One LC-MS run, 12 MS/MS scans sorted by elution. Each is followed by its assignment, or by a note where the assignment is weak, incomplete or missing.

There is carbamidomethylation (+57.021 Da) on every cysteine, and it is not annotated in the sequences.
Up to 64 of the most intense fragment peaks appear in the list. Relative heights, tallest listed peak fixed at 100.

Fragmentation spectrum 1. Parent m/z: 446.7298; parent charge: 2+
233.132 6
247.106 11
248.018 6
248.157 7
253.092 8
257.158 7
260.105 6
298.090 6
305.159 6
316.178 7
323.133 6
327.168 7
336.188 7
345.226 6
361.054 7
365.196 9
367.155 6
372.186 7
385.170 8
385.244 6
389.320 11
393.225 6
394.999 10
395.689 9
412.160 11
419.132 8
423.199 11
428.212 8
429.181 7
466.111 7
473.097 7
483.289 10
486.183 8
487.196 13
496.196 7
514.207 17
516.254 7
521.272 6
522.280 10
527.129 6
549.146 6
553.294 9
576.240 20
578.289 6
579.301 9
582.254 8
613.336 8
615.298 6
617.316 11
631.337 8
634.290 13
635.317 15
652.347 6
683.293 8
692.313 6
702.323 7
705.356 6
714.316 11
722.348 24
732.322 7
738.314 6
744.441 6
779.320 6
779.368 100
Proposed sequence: LGSGGCLTK 99%
Monoisotopic mass: 891.4484 Da
Share of listed intensity explained: 29%
Observed mass: 891.445 Da
Order not fixed by the main ion series: C6-L7, T8-K9
Marked peaks: 779.368 y8, 722.348 y7, 514.207 b6-H2O, 635.317 y6, 372.186 b5, 248.157 y2, 521.272 y4, 578.289 y5

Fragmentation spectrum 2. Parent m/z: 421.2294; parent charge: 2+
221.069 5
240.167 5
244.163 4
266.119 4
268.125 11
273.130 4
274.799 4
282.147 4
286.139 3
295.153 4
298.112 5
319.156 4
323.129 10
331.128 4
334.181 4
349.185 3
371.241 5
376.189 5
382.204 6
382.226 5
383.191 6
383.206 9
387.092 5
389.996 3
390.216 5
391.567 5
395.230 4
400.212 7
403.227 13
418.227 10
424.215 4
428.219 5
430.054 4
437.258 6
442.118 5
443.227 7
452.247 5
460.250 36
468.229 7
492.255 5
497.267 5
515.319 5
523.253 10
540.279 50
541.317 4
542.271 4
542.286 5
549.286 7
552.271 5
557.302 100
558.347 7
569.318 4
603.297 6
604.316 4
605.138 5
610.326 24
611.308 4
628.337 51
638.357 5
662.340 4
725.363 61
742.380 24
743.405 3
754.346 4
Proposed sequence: VNAPGLDR 99%
Monoisotopic mass: 840.4454 Da
Share of listed intensity explained: 61%
Observed mass: 840.444 Da
Order not fixed by the main ion series: L6-R8
Marked peaks: 557.302 y5, 725.363 y7-NH3, 628.337 y6, 540.279 y5-NH3, 460.250 y4, 742.380 y7, 610.326 y6-H2O, 403.227 y3, 268.125 b3-NH3, 443.227 y4-NH3, 382.204 b4, 383.191 internal PGLD, 611.308 y6-NH3, 286.139 internal GLD

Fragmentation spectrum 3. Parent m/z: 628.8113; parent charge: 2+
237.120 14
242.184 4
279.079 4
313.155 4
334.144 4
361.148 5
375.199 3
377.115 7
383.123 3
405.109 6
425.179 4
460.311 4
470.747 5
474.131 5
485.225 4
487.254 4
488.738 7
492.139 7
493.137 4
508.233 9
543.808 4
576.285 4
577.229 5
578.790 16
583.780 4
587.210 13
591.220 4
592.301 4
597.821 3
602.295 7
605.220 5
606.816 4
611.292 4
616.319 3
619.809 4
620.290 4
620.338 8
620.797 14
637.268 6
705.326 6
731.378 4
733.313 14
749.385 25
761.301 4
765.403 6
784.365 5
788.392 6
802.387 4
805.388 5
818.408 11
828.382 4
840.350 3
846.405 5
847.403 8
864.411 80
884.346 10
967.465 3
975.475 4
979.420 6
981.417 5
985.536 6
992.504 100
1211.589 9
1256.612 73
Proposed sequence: TYKDECSLLK 99%
Monoisotopic mass: 1255.6118 Da
Share of listed intensity explained: 59%
From protein: Follistatin (LOC106570922, A0ABM3CXX1)
Observed mass: 1255.608 Da
Order not fixed by the main ion series: T1-Y2, L8-K10
Marked peaks: 992.504 y8, 864.411 y7, 1256.612 precursor, 749.385 y6, 237.120 a2, 884.346 b7, 508.233 b4, 620.338 y5, 492.139 internal DECS, 405.109 internal DEC, 979.420 b8-H2O, 846.405 y7-H2O, 620.290 precursor-NH3^2, 242.184 y2-H2O, 460.311 y4, 975.475 y8-NH3, 731.378 y6-H2O, 619.809 precursor-H2O^2, 375.199 y6^2

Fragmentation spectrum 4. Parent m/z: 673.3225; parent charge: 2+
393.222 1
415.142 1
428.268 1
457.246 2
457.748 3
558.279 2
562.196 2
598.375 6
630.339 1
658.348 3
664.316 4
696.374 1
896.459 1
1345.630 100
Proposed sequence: (+42.01)-STSDEADGLRPR 90%
Monoisotopic mass: 1344.6270 Da
Share of listed intensity explained: 95%
Observed mass: 1344.630 Da
Order not fixed by the main ion series: S1-T2, S3-D4, A6-D7, G8-L9, R10-R12
Marked peaks: 1345.630 precursor, 598.375 y5, 664.316 precursor-H2O^2, 457.748 y8^2 iso1, 457.246 y8^2, 562.196 b5, 558.279 y10^2, 696.374 y6-NH3, 896.459 y8-NH3, 428.268 y3, 415.142 b4-H2O

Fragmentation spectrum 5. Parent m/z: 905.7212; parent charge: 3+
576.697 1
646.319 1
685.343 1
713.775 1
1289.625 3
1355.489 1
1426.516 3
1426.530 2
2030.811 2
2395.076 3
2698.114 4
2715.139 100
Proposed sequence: CCHNGCGHVCIAPYTDKPGVCPR 60%; else none of these 40%
Observed mass: 2714.142 Da
Marked peaks: 2715.139 precursor, 1289.625 y11, 2395.076 y21, 1426.530 b12, 2030.811 b17, 685.343 y6, 1355.489 b11, 713.775 b12^2

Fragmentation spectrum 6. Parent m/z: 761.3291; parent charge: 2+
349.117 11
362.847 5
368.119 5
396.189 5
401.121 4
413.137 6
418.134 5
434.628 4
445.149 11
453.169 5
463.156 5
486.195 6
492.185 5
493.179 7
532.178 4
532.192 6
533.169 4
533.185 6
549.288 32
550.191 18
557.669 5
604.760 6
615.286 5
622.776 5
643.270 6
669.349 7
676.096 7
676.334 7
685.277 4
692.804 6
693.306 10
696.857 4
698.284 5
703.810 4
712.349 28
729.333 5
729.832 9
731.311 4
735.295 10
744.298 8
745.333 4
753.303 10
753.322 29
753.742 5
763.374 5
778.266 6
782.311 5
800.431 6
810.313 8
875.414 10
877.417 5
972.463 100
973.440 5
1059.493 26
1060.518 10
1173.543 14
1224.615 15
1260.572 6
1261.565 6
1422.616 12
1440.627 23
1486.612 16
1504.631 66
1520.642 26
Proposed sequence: M(+15.99)NSNSPYYSDSLK 99%
Monoisotopic mass: 1520.6453 Da
Share of listed intensity explained: 42%
From protein: Ig-like domain-containing protein (A0A674EI98)
Observed mass: 1520.644 Da
Order not fixed by the main ion series: M1-N2, S9-K13
Marked peaks: 972.463 y8, 549.288 y5, 712.349 y6, 1059.493 y9, 550.191 b5, 1173.543 y10, 445.149 b4-H2O, 349.117 b3, 875.414 y7, 810.313 b7, 1261.565 y11 iso1, 1260.572 y11, 486.195 b5-CH4SO, 782.311 a7, 463.156 b4, 729.333 precursor-CH4SO^2, 532.178 b5-H2O, 533.169 b5-NH3

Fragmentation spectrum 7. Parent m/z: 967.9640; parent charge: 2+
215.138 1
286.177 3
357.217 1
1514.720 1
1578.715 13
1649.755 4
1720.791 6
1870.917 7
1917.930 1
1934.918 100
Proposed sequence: TLAAPYAEEYKEQM(+15.99)FK 60%; else none of these 40%
Observed mass: 1933.913 Da
Marked peaks: 1934.918 precursor, 1578.715 y12, 1720.791 y14, 1649.755 y13, 286.177 b3, 357.217 b4, 1514.720 y12-CH4SO, 215.138 b2

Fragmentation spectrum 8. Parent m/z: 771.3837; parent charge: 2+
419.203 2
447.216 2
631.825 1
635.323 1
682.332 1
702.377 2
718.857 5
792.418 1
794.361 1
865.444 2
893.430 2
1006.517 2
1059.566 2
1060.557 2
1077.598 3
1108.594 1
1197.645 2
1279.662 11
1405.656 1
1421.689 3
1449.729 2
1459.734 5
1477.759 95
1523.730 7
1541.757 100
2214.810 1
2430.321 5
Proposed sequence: FDRPFMVIVM(+15.99)DR 90%
Monoisotopic mass: 1540.7530 Da
Share of listed intensity explained: 47%
Observed mass: 1540.753 Da
Order not fixed by the main ion series: F1-D2, P4-M6, V9-R12
Marked peaks: 1541.757 precursor, 1279.662 y10, 419.203 b3, 893.430 b7, 1006.517 b8, 1059.566 y9-CH4SO, 447.216 b7^2, 794.361 b6, 631.825 y10-NH3^2

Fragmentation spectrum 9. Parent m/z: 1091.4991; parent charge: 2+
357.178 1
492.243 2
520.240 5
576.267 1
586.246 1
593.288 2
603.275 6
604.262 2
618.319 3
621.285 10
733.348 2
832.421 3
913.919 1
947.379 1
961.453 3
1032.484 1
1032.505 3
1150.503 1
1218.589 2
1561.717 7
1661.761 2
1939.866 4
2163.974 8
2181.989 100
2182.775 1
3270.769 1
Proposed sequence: IENYTPDMSVAEVDNSIER 99%
Monoisotopic mass: 2180.9896 Da
Share of listed intensity explained: 90%
Observed mass: 2180.984 Da
Order not fixed by the main ion series: I1-E2, P6-M8, S9-V10, N15-R19
Marked peaks: 2181.989 precursor, 621.285 b5, 1561.717 y14, 603.275 b5-H2O, 520.240 b4, 1939.866 y17, 961.453 y8, 1032.505 y9, 618.319 y5, 832.421 y7, 733.348 y6, 604.262 b5-NH3, 593.288 a5, 492.243 a4, 1218.589 y11, 1150.503 b10, 947.379 b8-NH3, 357.178 b3

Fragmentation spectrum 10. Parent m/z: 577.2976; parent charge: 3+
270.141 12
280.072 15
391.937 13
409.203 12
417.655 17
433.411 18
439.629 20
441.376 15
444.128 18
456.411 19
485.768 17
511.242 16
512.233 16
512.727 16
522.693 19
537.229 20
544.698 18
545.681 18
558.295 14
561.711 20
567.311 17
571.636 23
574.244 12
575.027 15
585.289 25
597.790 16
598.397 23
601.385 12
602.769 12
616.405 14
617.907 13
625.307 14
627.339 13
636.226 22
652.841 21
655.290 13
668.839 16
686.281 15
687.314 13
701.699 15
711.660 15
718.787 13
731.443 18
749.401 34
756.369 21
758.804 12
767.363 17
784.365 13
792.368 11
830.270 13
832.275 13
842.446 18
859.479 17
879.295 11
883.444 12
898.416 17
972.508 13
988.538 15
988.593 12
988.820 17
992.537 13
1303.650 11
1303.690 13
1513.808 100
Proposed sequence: DTPLSEVEENLDLKK 90%
Monoisotopic mass: 1728.8782 Da
Share of listed intensity explained: 23%
Observed mass: 1728.871 Da
Order not fixed by the main ion series: D1-T2, P3-L4, S5-V7, E9-N10, L11-K15
Marked peaks: 1513.808 y13, 571.636 precursor-NH3^3, 598.397 y5-H2O, 842.446 y7-NH3, 485.768 y8-H2O^2, 859.479 y7, 988.538 y8, 616.405 y5, 1303.690 y11, 409.203 b4-H2O

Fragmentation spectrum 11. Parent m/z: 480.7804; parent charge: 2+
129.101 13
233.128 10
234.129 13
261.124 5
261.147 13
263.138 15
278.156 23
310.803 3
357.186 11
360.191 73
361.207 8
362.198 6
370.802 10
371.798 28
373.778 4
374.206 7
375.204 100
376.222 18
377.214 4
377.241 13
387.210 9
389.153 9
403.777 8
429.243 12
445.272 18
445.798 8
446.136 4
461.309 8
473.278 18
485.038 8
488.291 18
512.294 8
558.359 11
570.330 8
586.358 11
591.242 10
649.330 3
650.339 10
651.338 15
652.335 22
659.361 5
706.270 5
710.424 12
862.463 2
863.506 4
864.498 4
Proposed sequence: M(+15.99)ILVLEAR 80%; else none of these 20%
Observed mass: 959.546 Da
Marked peaks: 375.204 y3, 488.291 y4, 473.278 b4, 357.186 y3-H2O, 586.358 b5, 233.128 a2, 570.330 y5-NH3, 374.206 b3, 261.124 b2

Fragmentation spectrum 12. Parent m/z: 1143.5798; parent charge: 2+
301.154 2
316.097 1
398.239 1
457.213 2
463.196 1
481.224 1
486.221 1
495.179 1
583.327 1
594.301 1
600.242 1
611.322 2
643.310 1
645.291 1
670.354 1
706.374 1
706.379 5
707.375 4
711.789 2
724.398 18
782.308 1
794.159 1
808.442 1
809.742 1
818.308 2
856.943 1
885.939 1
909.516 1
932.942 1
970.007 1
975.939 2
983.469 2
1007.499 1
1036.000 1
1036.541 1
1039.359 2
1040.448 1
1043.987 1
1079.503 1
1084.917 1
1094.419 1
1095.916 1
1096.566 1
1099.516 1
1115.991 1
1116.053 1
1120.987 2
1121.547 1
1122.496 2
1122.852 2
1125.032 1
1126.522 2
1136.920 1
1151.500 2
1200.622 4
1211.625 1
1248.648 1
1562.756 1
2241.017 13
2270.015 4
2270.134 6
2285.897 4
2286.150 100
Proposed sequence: SQGPQLIPEGQLEQALMYQR 60%; else none of these 40%
Observed mass: 2285.145 Da
Marked peaks: 2286.150 precursor, 724.398 b7, 706.379 b7-H2O, 707.375 b7-NH3, 611.322 b6, 1562.756 y13, 1248.648 b12, 1007.499 b10

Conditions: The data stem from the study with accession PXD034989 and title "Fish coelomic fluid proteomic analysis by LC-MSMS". Digestion enzyme: trypsin. The measurements were made on timsTOF Pro.